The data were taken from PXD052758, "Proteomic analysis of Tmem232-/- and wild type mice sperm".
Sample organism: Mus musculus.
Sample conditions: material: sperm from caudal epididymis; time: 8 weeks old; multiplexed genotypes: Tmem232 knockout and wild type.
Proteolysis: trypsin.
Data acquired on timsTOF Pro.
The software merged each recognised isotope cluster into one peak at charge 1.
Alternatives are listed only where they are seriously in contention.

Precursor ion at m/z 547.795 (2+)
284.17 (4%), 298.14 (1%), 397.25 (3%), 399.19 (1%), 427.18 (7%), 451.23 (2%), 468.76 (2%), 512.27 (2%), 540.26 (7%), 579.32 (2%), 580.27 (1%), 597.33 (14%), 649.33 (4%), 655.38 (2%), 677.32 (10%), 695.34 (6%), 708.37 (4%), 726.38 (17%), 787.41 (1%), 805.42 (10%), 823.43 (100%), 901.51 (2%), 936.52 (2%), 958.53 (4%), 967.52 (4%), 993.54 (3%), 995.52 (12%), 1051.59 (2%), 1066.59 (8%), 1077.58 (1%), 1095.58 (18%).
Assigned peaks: 284.17: y2, 298.14: internal PEA, 397.25: y3, 427.18: internal PEAE, 451.23: internal AEIH, 468.76: y8 2+, 540.26: internal PEAEI, 579.32: y5-H2O, 597.33: y5, 677.32: internal PEAEIH, 708.37: y6-H2O, 726.38: y6, 805.42: y7-H2O, 823.43: y7, 936.52: y8, 993.54: y9
Peptide: TGLPEAEIHK (confidence 99%)
Modified residues: none | Share of listed intensity explained: 72% | Backbone bonds with an ion: 7 of 9 | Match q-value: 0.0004 | Protein's organism: Mus musculus | Precursor neutral mass: 1093.575 Da